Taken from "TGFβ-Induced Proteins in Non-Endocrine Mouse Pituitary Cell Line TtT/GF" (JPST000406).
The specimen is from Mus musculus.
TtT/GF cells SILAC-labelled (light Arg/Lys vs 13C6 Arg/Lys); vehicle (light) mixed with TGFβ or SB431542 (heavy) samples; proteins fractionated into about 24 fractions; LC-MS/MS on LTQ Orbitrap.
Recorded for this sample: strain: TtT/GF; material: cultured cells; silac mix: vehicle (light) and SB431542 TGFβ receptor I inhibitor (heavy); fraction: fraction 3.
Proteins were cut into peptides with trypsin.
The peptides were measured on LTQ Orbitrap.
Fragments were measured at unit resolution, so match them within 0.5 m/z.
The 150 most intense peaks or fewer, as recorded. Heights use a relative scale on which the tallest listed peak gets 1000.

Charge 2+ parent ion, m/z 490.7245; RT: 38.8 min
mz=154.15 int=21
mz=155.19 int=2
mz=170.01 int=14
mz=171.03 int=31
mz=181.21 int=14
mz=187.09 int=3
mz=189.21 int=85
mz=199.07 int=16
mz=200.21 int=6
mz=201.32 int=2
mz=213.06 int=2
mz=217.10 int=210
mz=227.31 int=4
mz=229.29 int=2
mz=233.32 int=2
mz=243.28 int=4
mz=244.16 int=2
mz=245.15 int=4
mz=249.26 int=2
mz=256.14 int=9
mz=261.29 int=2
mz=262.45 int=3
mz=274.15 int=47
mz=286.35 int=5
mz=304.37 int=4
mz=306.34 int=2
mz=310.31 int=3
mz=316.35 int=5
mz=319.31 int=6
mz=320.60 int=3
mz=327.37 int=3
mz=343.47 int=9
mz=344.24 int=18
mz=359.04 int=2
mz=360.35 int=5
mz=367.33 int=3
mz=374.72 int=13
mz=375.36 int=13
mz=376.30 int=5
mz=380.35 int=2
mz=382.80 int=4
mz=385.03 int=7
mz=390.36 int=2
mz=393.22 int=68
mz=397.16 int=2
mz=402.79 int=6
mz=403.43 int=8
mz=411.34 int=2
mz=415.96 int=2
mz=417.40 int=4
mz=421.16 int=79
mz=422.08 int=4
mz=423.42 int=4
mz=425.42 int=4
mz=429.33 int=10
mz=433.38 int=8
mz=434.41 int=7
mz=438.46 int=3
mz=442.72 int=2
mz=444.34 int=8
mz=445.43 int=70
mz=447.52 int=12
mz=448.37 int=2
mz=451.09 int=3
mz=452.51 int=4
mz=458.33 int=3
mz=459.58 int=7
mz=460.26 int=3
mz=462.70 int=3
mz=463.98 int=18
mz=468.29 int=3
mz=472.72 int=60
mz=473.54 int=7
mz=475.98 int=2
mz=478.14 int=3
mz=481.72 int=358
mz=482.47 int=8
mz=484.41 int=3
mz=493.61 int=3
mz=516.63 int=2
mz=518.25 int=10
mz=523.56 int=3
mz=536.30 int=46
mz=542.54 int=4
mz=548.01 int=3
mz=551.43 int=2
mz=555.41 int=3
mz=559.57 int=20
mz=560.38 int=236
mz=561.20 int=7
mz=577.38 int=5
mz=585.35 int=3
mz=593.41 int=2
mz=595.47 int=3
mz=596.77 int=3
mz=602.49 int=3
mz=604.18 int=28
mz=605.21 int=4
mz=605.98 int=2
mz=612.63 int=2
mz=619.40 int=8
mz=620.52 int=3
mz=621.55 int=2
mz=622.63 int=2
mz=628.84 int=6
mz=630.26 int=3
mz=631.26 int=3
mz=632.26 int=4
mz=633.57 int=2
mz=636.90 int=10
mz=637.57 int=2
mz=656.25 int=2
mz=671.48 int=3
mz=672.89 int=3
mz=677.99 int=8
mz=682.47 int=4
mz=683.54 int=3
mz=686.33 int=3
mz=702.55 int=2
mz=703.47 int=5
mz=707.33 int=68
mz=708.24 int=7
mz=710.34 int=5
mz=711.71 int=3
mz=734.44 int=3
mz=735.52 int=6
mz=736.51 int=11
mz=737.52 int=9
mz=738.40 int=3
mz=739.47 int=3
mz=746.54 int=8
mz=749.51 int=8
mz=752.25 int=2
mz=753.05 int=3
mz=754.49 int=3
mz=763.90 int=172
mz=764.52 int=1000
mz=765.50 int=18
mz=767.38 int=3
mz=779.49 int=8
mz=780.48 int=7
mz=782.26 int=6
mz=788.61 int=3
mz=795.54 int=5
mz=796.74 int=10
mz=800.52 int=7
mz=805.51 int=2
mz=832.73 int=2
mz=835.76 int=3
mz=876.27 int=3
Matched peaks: 445.43 (y3); 560.38 (y4); 707.33 (y5); 764.52 (y6); 217.10 (b2); 274.15 (b3); 421.16 (b4); 536.30 (b5); 189.21 (a2); 393.22 (a4); 481.72 (prec-H2O²⁺); 422.08 (b4+i); 561.20 (y4+i); 708.24 (y5+i); 765.50 (y6+i)
Candidate: SEGFDTYR[Label:13C(6)] [0.99]
Mods: a heavy SILAC label on R8
Monoisotopic mass: 979.4343 Da
Error: +0.2 ppm
Species: Mus musculus
Observed mass: 979.434 Da